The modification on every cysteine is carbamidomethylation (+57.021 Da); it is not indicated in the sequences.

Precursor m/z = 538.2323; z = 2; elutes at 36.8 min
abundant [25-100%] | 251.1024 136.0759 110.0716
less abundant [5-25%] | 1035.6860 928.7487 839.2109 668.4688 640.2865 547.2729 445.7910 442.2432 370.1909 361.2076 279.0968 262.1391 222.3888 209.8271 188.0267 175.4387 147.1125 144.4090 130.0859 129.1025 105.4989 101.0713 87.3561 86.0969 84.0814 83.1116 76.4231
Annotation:
ion	m/z
imm. K-NH3	84.0814
y1-H2O	129.1025
y1-NH3	130.0859
imm. Y	136.0759
y1	147.1125
a2	251.1024
y2	262.1391
b2	279.0968
y3	361.2076
y5	547.2729
Candidate: DYSYGEVDK - very high
PTMs: none
Calculated mass: 1074.4506 Da
Precursor mass error: -0.5 ppm
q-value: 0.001
Protein: long-chain-fatty-acid--CoA ligase (zgc:101540, A0A671VUI8)
Protein positions: 78-86
Species: Sparus aurata
Order not shown by the fragments: D1-Y2, S3-Y4, G5-E6

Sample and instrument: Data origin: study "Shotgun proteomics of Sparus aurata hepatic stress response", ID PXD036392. The sample derives from Sparus aurata. Peptides were produced with trypsin as the protease. Data were collected on Q Exactive.